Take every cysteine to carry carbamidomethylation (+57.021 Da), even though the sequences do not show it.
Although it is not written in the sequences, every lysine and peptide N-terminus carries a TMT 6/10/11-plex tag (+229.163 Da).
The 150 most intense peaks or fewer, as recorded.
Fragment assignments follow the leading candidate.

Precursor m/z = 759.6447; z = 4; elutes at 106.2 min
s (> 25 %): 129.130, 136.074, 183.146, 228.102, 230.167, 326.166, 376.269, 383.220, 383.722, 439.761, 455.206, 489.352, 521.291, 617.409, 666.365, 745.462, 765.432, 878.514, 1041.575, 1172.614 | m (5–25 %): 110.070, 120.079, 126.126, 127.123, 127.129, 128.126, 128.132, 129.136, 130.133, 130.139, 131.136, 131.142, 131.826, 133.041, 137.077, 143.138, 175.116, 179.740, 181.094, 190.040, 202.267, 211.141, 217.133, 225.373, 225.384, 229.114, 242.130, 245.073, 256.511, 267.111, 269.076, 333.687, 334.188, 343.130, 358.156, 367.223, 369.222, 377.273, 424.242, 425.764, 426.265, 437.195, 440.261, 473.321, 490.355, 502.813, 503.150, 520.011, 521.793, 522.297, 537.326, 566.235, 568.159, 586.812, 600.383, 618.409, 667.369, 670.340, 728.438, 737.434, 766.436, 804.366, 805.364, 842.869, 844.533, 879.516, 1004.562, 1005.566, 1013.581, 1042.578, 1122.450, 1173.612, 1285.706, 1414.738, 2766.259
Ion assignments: 376.269 y1 +K, 489.352 y2 +L, 617.409 y3 +Q, 745.462 y4 +Q, 844.533 y5 +V, 1004.562 y6 +C, 367.223 b1 +H, 424.242 b2 +G, 537.326 b3 +L, 666.365 b4 +E, 333.687 b4++, 765.432 b5 +V, 383.220 b5++, 878.514 b6 +I, 439.761 b6++, 1041.575 b7 +Y, 521.291 b7++, 1172.614 b8 +M, 586.812 b8++, 1285.706 b9 +I, 1414.738 b10 +E, 600.383 y3-NH3, 728.438 y4-NH3, 737.434 a5, 1013.581 a7, 183.146 int PI-CO, 211.141 int PI, 229.114 int EV, 245.073 int DE, 326.166 int PID, 358.156 int IDE, 455.206 int EPID, 568.159 int DEYC, 110.070 imm. H, 133.041 imm. C(cam), 136.074 imm. Y, 230.167 tag ion, 126.126 reporter ion, 127.123 reporter ion, 127.129 reporter ion, 128.126 reporter ion, 128.132 reporter ion, 129.130 reporter ion, 129.136 reporter ion, 130.133 reporter ion, 130.139 reporter ion, 131.136 reporter ion, 131.142 reporter ion, 137.077 imm. Y 13C, 334.188 b4++ 13C, 377.273 y1 13C, 383.722 b5++ 13C, 440.261 b6++ 13C, 490.355 y2 13C, 521.793 b7++ 13C, 522.297 b7++ 13C2, 618.409 y3 13C, 667.369 b4 13C, 766.436 b5 13C, 879.516 b6 13C, 1005.566 y6 13C, 1042.578 b7 13C, 1173.612 b8 13C
Peptide matches:
1. HGLEVIYMIEPIDEYCVQQLK, confident, 99%
Elemental formula: C132[13C]8H221N29[15N]2O39S2 | Theoretical neutral mass: 3034.5913 Da | Error: -13.7 ppm | Explained intensity: 84% | Backbone bonds with an ion: 16 of 20 | Protein: Heat shock protein HSP 90-alpha (Hsp90aa1, P07901) | Position in protein: 515-535 | Organism: Mus musculus

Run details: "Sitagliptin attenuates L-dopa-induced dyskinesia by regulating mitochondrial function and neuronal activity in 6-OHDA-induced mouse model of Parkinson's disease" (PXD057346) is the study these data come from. The sample was taken from Mus musculus. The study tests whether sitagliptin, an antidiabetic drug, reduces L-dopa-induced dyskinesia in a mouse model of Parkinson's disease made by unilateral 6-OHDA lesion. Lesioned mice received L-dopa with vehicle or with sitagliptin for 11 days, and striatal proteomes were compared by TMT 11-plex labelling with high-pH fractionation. Conditions of this sample: run type: fraction series; material: striatum; mixed conditions: vehicle + L-dopa and sitagliptin + L-dopa; fraction: fraction 03. The digest was prepared with trypsin. Acquisition details: instrument Orbitrap Exploris 240, fragmentation HCD.